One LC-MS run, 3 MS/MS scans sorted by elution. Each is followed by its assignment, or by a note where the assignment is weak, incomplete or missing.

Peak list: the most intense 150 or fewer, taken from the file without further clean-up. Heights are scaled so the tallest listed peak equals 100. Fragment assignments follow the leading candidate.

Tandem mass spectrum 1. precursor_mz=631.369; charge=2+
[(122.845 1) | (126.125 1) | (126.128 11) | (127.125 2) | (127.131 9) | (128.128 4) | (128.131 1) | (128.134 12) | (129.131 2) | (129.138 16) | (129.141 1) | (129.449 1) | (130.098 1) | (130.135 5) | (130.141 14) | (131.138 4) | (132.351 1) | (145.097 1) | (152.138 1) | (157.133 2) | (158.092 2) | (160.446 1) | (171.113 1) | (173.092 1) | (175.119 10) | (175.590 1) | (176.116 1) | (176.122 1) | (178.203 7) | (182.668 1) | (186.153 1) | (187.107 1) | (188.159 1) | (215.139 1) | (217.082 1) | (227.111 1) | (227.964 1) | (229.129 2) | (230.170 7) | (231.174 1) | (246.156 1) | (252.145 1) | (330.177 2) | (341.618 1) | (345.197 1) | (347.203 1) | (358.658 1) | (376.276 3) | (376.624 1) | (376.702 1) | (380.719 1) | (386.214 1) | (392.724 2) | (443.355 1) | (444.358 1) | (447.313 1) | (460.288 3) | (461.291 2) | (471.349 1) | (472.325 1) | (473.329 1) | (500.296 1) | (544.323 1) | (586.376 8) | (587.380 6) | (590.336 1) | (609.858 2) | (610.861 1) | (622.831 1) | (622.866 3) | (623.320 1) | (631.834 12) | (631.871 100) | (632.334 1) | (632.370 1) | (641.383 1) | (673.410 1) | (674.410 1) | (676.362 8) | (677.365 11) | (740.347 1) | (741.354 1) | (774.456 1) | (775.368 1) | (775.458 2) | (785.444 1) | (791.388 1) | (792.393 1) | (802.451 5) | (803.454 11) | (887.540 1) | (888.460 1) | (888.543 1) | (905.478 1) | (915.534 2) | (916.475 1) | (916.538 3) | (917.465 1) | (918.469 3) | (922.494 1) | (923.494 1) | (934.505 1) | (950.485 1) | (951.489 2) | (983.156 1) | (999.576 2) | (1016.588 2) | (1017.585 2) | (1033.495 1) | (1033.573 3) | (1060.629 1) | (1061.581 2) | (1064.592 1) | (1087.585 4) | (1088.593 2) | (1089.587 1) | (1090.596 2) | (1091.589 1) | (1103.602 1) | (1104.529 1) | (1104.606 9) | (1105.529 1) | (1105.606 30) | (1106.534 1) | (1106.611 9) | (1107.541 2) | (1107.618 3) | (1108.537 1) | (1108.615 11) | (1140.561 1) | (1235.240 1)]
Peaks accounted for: y(1) = 175.119 | y(2) = 246.156 | y(3) = 347.203 | y(4) = 460.288 | y(6) = 676.362 | y(7) = 791.388 | b(2) = 471.349 | b(3) = 586.376 | b(4) = 673.410 | b(5) = 802.451 | b(6) = 915.534 | b(7) = 1016.588 | y(1)-NH3 = 158.092 | y(2)-NH3 = 229.129 | y(3)-NH3 = 330.177 | b(5)-H2O++ = 392.724 | a(2) = 443.355 | a(5) = 774.456 | a(6) = 887.540 | tag ion = 230.170 | reporter = 126.125 | reporter = 126.128 | reporter = 127.125 | reporter = 127.131 | reporter = 128.128 | reporter = 128.131 | reporter = 128.134 | reporter = 129.131 | reporter = 129.138 | reporter = 129.141 | reporter = 130.135 | reporter = 130.141 | reporter = 131.138 | y(1) isotope = 176.122 | tag ion isotope = 231.174 | y(4) isotope = 461.291 | b(3) isotope = 587.380 | b(4) isotope = 674.410 | y(7) isotope = 792.393
Likeliest peptide: K[TMT6plex]LDSELTAR
Est. probability: 80%
Runners-up: [TMT6plex]-KLDSELTAR (10%)
Species: Mus musculus

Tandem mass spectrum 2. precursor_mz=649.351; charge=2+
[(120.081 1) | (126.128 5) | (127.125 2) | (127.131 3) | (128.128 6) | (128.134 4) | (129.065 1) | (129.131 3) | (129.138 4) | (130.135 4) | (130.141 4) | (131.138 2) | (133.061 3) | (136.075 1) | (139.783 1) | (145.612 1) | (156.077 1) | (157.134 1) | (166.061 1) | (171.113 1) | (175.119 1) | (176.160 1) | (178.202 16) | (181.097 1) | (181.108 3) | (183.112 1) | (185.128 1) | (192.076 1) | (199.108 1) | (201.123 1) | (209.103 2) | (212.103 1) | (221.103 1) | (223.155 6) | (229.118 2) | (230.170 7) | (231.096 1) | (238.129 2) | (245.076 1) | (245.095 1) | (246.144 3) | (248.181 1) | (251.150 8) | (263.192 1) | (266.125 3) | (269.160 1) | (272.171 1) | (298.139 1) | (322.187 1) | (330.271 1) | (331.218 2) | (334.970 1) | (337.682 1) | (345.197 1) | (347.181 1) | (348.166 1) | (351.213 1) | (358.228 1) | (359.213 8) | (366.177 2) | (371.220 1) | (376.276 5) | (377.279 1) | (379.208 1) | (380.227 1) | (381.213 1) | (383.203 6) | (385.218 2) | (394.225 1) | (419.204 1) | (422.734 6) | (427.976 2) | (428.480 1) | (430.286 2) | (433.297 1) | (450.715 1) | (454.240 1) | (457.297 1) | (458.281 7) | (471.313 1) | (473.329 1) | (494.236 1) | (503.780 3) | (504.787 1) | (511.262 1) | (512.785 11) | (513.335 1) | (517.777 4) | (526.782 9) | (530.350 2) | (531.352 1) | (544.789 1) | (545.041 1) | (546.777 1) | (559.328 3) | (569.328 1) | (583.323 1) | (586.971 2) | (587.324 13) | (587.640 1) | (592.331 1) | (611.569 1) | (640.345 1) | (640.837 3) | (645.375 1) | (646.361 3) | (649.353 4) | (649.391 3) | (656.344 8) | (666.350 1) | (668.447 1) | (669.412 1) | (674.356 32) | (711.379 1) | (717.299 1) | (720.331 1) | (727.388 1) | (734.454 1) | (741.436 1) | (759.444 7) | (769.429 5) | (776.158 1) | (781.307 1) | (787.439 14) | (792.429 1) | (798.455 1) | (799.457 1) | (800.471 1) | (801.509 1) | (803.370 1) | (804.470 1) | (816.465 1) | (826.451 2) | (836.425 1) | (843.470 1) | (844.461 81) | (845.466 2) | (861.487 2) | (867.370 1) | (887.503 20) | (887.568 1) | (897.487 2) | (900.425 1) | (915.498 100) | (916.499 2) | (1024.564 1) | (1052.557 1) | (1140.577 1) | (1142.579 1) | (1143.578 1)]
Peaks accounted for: y(1) = 133.061 | y(2) = 246.144 | y(3) = 383.203 | y(4) = 454.240 | y(5) = 511.262 | y(7) = 711.379 | b(1) = 359.213 | b(2) = 458.281 | b(3) = 587.324 | b(4) = 674.356 | b(5) = 787.439 | b(6) = 844.461 | b(7) = 915.498 | b(8) = 1052.557 | b(8)++ = 526.782 | b(9)++ = 583.323 | y(2)-NH3 = 229.118 | y(3)-NH3 = 366.177 | y(5)-NH3 = 494.236 | b(4)-H2O = 656.344 | b(5)-H2O = 769.429 | b(6)-H2O = 826.451 | b(7)-H2O = 897.487 | b(8)-H2O++ = 517.777 | a(1) = 331.218 | a(2) = 430.286 | a(3) = 559.328 | a(4) = 646.361 | a(5) = 759.444 | a(6) = 816.465 | a(7) = 887.503 | a(8) = 1024.564 | parent-H2O++ = 640.345 | parent-NH3++ = 640.837 | parent++ = 649.353 | internal-GA = 129.065 | internal-IG = 171.113 | internal-AH-CO = 181.108 | internal-SI-H2O = 183.112 | internal-SI = 201.123 | internal-AH = 209.103 | internal-HL-CO = 223.155 | internal-HL = 251.150 | internal-GAH = 266.125 | internal-AHL = 322.187 | internal-IGAH = 379.208 | tag ion = 230.170 | reporter = 126.128 | reporter = 127.125 | reporter = 127.131 | reporter = 128.128 | reporter = 128.134 | reporter = 129.131 | reporter = 129.138 | reporter = 130.135 | reporter = 130.141 | reporter = 131.138 | b(6) isotope = 845.466 | b(7) isotope = 916.499
Likeliest peptide: [TMT6plex]-EVESIGAHLN
Est. probability: 99%
Mods: a TMT 6/10/11-plex tag on the N-terminus | Species: Mus musculus

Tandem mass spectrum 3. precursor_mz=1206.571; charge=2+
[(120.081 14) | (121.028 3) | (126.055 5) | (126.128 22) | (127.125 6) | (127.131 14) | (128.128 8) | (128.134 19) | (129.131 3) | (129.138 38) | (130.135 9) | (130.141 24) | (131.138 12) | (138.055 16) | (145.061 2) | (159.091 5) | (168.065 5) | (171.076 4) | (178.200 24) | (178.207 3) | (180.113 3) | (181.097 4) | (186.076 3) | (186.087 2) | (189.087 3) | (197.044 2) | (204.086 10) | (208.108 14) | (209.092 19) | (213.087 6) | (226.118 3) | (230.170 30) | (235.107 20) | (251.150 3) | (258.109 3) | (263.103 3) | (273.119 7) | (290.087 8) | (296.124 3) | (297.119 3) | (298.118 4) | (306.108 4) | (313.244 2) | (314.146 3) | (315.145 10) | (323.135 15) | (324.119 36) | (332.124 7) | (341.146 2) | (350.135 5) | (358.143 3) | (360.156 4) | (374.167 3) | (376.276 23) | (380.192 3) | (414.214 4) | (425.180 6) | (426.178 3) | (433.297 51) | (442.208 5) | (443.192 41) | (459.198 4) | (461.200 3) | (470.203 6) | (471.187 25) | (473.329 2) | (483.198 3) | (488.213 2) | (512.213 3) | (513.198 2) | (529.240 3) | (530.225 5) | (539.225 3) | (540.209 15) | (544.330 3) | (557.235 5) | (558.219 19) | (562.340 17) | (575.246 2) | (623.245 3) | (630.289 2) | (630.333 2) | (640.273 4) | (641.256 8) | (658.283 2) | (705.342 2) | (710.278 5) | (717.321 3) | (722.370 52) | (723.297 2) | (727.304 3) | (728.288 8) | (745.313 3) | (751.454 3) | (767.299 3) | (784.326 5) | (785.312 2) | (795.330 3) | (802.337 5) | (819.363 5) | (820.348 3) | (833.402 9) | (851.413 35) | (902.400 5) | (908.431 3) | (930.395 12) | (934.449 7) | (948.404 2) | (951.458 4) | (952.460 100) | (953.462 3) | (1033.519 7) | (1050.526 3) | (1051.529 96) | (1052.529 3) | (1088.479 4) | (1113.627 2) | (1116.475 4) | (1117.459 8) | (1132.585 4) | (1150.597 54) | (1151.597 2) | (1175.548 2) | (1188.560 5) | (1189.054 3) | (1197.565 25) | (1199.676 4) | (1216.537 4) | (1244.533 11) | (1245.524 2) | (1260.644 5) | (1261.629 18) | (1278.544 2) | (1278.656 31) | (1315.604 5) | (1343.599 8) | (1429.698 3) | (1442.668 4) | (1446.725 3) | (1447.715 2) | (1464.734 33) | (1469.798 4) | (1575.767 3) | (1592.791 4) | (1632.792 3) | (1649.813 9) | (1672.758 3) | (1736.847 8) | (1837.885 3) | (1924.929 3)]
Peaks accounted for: y(1) = 376.276 | y(2) = 433.297 | y(3) = 562.340 | y(4) = 722.370 | y(5) = 851.413 | y(6) = 952.460 | y(7) = 1051.529 | y(8) = 1150.597 | y(9) = 1278.656 | y(10) = 1464.734 | y(11) = 1592.791 | y(12) = 1649.813 | y(13) = 1736.847 | y(14) = 1837.885 | y(15) = 1924.929 | b(2) = 226.118 | b(3) = 341.146 | b(4) = 488.213 | b(5) = 575.246 | b(8) = 820.348 | b(9) = 948.404 | y(3)-H2O = 544.330 | y(4)-NH3 = 705.342 | y(5)-H2O = 833.402 | y(6)-H2O = 934.449 | y(7)-H2O = 1033.519 | y(8)-H2O = 1132.585 | y(9)-H2O = 1260.644 | y(9)-NH3 = 1261.629 | y(10)-H2O = 1446.725 | y(11)-NH3 = 1575.767 | y(12)-NH3 = 1632.792 | b(2)-H2O = 208.108 | b(2)-NH3 = 209.092 | b(3)-H2O = 323.135 | b(3)-NH3 = 324.119 | b(4)-H2O = 470.203 | b(4)-NH3 = 471.187 | b(5)-H2O = 557.235 | b(5)-NH3 = 558.219 | b(6)-H2O = 658.283 | b(7)-H2O = 745.313 | b(8)-H2O = 802.337 | b(9)-H2O = 930.395 | b(10)-H2O = 1116.475 | b(10)-NH3 = 1117.459 | b(11)-H2O = 1244.533 | b(12)-H2O = 1343.599 | b(13)-H2O = 1442.668 | b(15)-H2O = 1672.758 | parent-H2O++ = 1197.565 | internal-SG = 145.061 | internal-ST-H2O = 171.076 | internal-GQ = 186.087 | internal-ST = 189.087 | internal-PD = 213.087 | internal-FS = 235.107 | internal-DF = 263.103 | internal-SGQ = 273.119 | internal-QW = 315.145 | internal-DFS-H2O = 332.124 | internal-DFS = 350.135 | internal-PDF = 360.156 | internal-TSGQ = 374.167 | internal-WQV = 414.214 | internal-SGQW = 459.198 | imm. F = 120.081 | imm. W = 159.091 | tag ion = 230.170 | reporter = 126.128 | reporter = 127.125 | reporter = 127.131 | reporter = 128.128 | reporter = 128.134 | reporter = 129.131 | reporter = 129.138 | reporter = 130.135 | reporter = 130.141 | reporter = 131.138 | y(6) isotope = 953.462 | y(7) isotope = 1052.529 | y(8) isotope = 1151.597
Likeliest peptide: QPDFSTSGQWQVVTEC[Carbamidomethyl]EGK[TMT6plex]
Est. probability: 99%
Mods: carbamidomethylation on C16 and a TMT 6/10/11-plex tag on K19 | Species: Mus musculus

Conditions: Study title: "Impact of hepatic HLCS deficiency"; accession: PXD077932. Taxonomy: Mus musculus. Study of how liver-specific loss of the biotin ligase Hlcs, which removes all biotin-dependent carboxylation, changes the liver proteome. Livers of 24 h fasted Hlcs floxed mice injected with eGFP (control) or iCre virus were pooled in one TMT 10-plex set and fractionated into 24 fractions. The sample: run type: fraction series; material: liver; genotype: Hlcs floxed; time: 24 h fasted; tmt mix: eGFP-injected control and iCre-injected Hlcs liver knockout; fraction: 21. The protein sample was treated with trypsin for digestion. Peptides were fragmented with HCD and the spectra were recorded on Orbitrap Fusion Lumos.